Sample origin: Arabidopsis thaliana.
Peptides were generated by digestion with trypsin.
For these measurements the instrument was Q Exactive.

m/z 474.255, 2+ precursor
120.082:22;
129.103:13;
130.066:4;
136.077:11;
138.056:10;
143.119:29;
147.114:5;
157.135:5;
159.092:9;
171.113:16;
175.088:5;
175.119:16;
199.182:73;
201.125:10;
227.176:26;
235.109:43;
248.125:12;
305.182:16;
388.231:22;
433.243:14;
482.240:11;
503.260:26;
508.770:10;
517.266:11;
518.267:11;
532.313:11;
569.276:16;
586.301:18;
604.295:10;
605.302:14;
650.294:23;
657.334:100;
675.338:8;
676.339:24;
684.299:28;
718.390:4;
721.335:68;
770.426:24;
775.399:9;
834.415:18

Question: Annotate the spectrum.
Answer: 175.119 is y1, 199.182 is a2, 227.176 is b2, 388.231 is y3, 503.260 is y4, 650.294 is y5, 657.334 is y6-CH4SO, 721.335 is y6, 834.415 is y7

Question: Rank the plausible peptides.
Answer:
1. ILAM(ox)DVNR | 99%

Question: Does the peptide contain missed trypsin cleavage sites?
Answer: Missed cleavages: none.